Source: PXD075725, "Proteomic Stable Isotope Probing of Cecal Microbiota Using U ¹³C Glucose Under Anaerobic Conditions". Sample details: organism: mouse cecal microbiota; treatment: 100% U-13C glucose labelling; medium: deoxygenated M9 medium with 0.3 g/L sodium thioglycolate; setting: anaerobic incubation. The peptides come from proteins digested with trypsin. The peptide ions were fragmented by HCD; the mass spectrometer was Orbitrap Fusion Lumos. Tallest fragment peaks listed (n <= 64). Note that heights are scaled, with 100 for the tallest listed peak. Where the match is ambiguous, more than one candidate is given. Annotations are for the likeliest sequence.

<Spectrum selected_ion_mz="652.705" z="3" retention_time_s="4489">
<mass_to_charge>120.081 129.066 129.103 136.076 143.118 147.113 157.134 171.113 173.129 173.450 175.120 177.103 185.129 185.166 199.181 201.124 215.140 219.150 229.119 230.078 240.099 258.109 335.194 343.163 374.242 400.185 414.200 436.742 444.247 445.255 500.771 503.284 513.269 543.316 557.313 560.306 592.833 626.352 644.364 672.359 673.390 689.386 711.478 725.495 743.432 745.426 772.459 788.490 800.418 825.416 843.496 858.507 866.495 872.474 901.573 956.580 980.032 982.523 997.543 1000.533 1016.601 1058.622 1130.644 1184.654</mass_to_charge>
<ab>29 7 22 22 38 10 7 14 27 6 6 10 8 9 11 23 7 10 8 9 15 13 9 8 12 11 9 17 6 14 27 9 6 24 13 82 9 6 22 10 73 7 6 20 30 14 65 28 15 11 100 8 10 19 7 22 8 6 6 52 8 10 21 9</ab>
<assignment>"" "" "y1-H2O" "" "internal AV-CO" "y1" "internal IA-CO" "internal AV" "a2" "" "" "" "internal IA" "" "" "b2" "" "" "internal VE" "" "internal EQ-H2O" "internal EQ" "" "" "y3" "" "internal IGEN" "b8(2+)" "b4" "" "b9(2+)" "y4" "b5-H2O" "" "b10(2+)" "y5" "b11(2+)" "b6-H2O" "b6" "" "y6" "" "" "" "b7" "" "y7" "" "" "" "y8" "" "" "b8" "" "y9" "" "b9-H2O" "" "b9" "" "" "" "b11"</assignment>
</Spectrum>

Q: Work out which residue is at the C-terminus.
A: Residue: lysine (K).

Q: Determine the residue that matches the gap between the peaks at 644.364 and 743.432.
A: The gap comes to 99.068. The residue that fits is valine (V), residue mass 99.068.

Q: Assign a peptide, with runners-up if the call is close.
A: TVKDSLVEQIAVIGENLK
Est. probability: 0.99
Also possible: none close

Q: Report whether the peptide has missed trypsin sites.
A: Cleavage was missed after K3, for a total of 1.